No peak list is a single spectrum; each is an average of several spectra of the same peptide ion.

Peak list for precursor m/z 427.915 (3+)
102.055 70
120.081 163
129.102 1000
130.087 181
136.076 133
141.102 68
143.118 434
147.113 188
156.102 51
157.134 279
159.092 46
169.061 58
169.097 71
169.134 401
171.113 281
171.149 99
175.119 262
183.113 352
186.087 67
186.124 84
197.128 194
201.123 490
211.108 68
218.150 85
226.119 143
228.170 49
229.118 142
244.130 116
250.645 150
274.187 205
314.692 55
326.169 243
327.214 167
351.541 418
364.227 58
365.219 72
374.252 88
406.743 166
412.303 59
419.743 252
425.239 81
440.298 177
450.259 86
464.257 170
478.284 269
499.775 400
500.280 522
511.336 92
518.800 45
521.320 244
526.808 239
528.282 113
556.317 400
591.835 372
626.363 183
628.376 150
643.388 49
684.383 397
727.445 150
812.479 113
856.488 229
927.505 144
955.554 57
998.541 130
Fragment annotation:
mz,ion
175.12,y1 +R
374.25,y3 +AK
521.32,y4 +F
684.38,y5 +Y
812.48,y6 +K
406.74,y6(2+)
927.51,y7 +D
464.26,y7(2+)
998.54,y8 +A
499.78,y8(2+)
556.32,y9(2+) +L
591.84,y10(2+) +A
171.11,b2 +VA
143.12,a2
120.08,F immonium
136.08,Y immonium
Putative IDs:
1. VALADKYFAKR - 99%
Modified residues: none | Formula: C60H96N16O15 | Calculated mass: 1280.7241 Da | Bonds covered: 9 of 10 | Species: Escherichia coli | Order not shown by the fragments: A9-K10

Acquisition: The specimen is from Escherichia coli. Fragmentation: HCD.